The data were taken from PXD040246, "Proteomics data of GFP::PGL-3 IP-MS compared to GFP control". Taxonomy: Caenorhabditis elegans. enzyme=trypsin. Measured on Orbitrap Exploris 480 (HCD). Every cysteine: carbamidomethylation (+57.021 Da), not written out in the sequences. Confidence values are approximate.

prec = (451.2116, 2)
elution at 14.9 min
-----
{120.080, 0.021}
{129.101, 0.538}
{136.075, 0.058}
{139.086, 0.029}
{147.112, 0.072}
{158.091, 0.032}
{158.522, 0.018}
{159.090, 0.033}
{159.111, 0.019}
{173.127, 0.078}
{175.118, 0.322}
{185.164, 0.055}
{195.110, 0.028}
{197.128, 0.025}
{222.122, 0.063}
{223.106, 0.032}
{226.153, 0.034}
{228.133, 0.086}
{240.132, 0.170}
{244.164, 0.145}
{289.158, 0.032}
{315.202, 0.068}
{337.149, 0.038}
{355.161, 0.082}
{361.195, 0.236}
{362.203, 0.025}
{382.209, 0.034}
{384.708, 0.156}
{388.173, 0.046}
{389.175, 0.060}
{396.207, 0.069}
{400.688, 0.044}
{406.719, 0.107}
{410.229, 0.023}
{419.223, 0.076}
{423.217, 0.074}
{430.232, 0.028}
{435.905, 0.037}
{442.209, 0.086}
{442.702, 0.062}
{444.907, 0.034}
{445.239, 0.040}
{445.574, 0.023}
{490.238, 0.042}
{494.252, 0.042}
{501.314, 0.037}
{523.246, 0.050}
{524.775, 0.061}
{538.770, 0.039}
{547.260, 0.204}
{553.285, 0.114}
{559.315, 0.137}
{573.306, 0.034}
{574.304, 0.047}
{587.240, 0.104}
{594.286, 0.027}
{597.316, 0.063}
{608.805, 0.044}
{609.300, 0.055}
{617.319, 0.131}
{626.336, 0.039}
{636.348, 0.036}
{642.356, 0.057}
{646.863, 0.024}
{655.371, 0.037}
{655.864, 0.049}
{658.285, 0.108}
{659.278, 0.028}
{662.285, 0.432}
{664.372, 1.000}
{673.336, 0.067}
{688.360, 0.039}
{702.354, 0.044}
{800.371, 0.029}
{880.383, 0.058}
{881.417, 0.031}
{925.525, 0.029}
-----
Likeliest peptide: (-17.03)-QKDGEWR (prob. 0.99)
PTMs: cyclisation to pyroglutamate on the N-terminus
Mass error: -0.4 ppm
Explained intensity: 25%
Backbone bonds with an ion: 5 of 6
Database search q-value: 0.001
From protein: Phosphoglucomutase-2 (pgm-2, O45934)
Position in protein: 321-327
Organism: Caenorhabditis elegans
Peak labels: 158.091: y(1)-NH3; 159.090: immonium W; 175.118: y(1); 222.122: b(2)-H2O; 223.106: b(2)-NH3; 240.132: b(2); 337.149: b(3)-H2O; 355.161: b(3); 361.195: y(2); 490.238: y(3); 547.260: y(4); 662.285: y(5)